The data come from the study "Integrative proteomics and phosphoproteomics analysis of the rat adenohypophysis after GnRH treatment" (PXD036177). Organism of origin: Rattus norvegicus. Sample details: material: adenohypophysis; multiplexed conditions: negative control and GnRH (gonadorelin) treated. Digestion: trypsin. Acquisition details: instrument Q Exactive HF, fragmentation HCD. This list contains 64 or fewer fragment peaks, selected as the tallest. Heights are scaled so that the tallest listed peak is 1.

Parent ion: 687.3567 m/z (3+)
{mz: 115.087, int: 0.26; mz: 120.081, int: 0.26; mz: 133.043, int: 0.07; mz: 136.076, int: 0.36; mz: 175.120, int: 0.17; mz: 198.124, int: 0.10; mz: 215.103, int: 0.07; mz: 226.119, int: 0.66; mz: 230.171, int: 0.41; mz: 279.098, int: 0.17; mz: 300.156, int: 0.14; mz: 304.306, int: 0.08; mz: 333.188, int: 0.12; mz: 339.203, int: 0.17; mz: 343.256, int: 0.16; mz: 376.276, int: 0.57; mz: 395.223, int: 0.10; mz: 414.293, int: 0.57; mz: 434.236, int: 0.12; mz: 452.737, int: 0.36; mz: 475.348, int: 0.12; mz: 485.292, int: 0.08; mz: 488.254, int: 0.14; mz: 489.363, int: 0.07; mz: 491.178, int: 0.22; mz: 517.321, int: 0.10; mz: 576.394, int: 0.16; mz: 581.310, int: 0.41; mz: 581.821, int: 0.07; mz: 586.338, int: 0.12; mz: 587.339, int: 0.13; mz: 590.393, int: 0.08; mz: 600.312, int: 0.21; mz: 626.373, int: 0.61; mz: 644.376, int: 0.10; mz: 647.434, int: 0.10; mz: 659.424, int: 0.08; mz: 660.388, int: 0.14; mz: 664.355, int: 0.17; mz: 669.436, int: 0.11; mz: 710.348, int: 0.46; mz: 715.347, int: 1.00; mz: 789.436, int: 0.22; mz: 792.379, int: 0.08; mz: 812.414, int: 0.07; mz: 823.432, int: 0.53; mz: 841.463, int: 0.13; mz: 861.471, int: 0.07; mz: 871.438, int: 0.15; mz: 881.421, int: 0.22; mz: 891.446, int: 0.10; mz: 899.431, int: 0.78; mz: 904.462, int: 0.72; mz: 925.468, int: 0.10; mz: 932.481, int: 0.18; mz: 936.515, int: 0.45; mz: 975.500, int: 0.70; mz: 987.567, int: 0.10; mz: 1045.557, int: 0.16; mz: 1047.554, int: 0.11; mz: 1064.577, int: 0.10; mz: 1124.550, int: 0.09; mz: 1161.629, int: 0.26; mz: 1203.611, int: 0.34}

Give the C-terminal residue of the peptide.
It is arginine (R).

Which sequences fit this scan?
[TMT6plex]-PSADDPSPQLLEFTSAR
Confidence in the match: 0.99

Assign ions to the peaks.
[(715.347, "b5"), (899.431, "b7"), (823.432, "y7"), (710.348, "y6"), (936.515, "y8"), (230.171, "whole tag"), (581.310, "y5"), (120.081, "Imm-F"), (1161.629, "y10"), (881.421, "b7-H2O"), (600.312, "b4"), (664.355, "y12-H2O++"), (175.120, "y1"), (339.203, "internal PQL"), (871.438, "a7"), (333.188, "y3"), (434.236, "y4"), (1047.554, "y9-NH3"), (1064.577, "y9"), (1124.550, "b9"), (485.292, "b3")]

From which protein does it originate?
Basement membrane-specific heparan sulfate proteoglycan core protein (Lama1, D4A409), residues 213 to 229.

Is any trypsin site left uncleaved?
No missed sites.